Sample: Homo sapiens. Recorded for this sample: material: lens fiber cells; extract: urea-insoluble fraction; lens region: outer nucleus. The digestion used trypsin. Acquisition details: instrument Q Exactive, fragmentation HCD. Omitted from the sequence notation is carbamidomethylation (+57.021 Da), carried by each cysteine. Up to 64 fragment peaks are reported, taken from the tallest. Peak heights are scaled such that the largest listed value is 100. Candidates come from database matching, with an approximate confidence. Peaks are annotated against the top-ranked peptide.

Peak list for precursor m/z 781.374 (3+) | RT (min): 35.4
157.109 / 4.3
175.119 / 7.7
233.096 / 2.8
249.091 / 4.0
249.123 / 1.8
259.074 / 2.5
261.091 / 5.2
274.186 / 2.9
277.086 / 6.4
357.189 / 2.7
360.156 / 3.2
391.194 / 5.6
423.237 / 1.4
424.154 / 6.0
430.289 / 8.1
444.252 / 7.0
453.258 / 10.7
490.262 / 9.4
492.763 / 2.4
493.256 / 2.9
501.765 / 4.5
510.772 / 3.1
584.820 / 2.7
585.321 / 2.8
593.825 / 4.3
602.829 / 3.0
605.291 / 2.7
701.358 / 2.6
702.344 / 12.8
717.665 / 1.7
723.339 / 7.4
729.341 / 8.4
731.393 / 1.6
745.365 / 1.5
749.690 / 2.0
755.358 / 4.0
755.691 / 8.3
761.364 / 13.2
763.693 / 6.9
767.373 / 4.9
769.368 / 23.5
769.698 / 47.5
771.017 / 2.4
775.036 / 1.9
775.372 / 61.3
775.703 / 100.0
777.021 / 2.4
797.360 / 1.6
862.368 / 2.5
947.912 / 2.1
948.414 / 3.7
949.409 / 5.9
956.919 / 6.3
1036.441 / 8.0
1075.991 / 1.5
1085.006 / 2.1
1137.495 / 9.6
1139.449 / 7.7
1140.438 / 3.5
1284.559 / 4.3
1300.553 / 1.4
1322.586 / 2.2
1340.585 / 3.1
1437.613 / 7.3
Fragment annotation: y1 +R (175.119); y2 +V (274.186); y3 +R (430.289); y7(2+) (453.258); y8(2+) +D (510.772); y10(2+) +LA (602.829); y19(3+) (729.341); b3 +RAE (357.189); b12 (1322.586); b13 +D (1437.613); b14(2+) +R (797.360); b17(2+) +GFD (956.919); y1-H2O (157.109); y6-H2O (731.393); y7-H2O(2+) (444.252); y8-H2O(2+) (501.765); y10-H2O(2+) (593.825); y19-NH3(2+) (1085.006); b17-H2O(2+) (947.912); b17-NH3(2+) (948.414); b19-NH3(2+) (1075.991); prec-H2O(3+) (775.372); prec-NH3(3+) (775.703)
Sequences that fit:
- RAEFSGECSNLADRGFDRVR (strong)
Modifications: only the fixed ones | Calculated monoisotopic mass: 2341.0982 Da | Matched intensity: 51% | Bond coverage: 9 of 19 | Species: Homo sapiens | Precursor neutral mass: 2341.100 Da